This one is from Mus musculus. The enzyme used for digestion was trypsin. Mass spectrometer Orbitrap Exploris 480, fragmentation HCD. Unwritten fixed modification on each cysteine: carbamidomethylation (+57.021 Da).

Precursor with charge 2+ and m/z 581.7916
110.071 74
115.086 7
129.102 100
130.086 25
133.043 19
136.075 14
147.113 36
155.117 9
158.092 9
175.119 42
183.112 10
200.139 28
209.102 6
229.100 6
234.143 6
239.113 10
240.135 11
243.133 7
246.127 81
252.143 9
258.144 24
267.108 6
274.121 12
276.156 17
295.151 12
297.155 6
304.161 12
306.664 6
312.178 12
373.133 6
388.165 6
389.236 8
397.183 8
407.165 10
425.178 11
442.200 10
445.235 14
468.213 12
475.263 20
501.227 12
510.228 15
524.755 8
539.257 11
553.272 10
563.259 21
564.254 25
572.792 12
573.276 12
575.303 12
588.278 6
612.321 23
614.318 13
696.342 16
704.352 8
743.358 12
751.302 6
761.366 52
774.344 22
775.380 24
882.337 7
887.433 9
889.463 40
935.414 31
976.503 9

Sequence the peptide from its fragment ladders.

The precursor is at m/z 581.7916, its charge is 2+, and its neutral mass is 1161.569 Da.

y series | from C-terminus | start H2O + H+ (19.018):
y1 147.113: +128.095 = K
y2 276.156: +129.043 = E
y3 389.236: +113.080 = L/I
y(n) 575.303: +186.067 = a gap that could be W, or A + D, or E + G
y(n) 704.352: +129.049 = E
y(n) 761.366: +57.014 = G
y(n) 889.463: +128.097 = K
The gap from the last y ion to the whole peptide (MH+) is 273.11, which corresponds to a gap that could be C(+57.02) + L/I, or S + W

b ladder as read from the N-terminus, with a proton (1.007) as the base:
b2 274.121: +273.114 = a gap that could be C(+57.02) + L/I, or S + W
b(n) 588.278: +314.157 = a gap that could be K + W, or Q + W
b(n) 774.344: +186.066 = a gap that could be W, or A + D, or E + G
b(n) 887.433: +113.089 = L/I
Gap from the last b ion to MH+ - H2O: 257.13 = a gap that could be A + W, or E + K, or R + T

Putting the steps together: [273.114]KGE[186.066]LEK. This is not a full sequence. I and L are not distinguished.

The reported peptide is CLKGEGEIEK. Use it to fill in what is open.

273.114 Da is C[+57.0215]L, whose residues add up to 273.115.
186.066 Da is GE, whose residues add up to 186.064.
Whole peptide: calculated 1161.570 Da, measured 1161.569.

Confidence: 0.99
Ion assignments:
129.102: y1-H2O
130.086: y1-NH3
133.043: a1
147.113: y1
246.127: a2
258.144: y2-H2O
274.121: b2
276.156: y2
373.133: internal GEGE
389.236: y3
445.235: y8^2+
572.792: prec-H2O^2+
573.276: prec-NH3^2+
575.303: y5
588.278: b5
704.352: y6
743.358: y7-H2O
761.366: y7
774.344: b7
887.433: b8
889.463: y8